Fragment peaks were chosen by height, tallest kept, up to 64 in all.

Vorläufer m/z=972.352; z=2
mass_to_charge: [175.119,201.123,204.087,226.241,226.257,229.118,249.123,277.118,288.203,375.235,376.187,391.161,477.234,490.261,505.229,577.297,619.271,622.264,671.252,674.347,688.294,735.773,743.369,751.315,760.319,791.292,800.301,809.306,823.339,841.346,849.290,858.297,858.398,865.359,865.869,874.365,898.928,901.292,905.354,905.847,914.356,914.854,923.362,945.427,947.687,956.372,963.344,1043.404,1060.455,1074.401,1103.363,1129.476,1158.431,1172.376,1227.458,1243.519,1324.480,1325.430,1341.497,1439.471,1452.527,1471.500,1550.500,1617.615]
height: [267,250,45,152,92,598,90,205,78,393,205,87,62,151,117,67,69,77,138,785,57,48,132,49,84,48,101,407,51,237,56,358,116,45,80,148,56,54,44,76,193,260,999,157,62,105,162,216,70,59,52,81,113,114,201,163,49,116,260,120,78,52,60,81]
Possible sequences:
  VEFENS(ph)DSDS(ph)PSDSLR, high, 99%
Modified residues: phosphorylation on S6 and phosphorylation on S10
Elemental formula: C72H112N20O39P2
Calculated mass: 1942.6871 Da
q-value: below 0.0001
Observed mass: 1942.689 Da
Residues the ladder does not order: V1-E2
Marked peaks:
175.119 → y1
201.123 → a2
229.118 → b2
249.123 → internal EF-CO
277.118 → internal EF
288.203 → y2
375.235 → y3
376.187 → b3
391.161 → internal FEN
477.234 → a4
490.261 → y4
505.229 → b4
577.297 → y5
619.271 → b5
671.252 → y12-H3PO4++
674.347 → y6
688.294 → b6-H3PO4
735.773 → y13-H3PO4++
743.369 → y7-H3PO4
809.306 → y14-H3PO4++
823.339 → y7-H2O
841.346 → y7
849.290 → y14-H2O++
858.297 → y14++
858.398 → y8-H3PO4
901.292 → b7
923.362 → precursor-H3PO4++
945.427 → y9-H3PO4
956.372 → y8
963.344 → precursor-H2O++
1043.404 → y9
1060.455 → y10-H3PO4
1103.363 → b9
1158.431 → y10
1172.376 → b10-H3PO4
1227.458 → y11-H3PO4
1325.430 → y11
1341.497 → y12-H3PO4
1439.471 → y12
1471.500 → b13-H3PO4
1550.500 → y13-H2O
1617.615 → y14-H3PO4

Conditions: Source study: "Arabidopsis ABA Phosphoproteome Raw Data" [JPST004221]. The analysed material came from Arabidopsis thaliana. Experimental condition: strain: Col-0; genotype: wild type; material: root; treatment: abscisic acid (ABA); dose: 50 µM; time: 0 min; extract: phosphopeptide enrichment (HAMMOC). Enzyme: trypsin. Acquisition details: instrument Q Exactive, fragmentation HCD.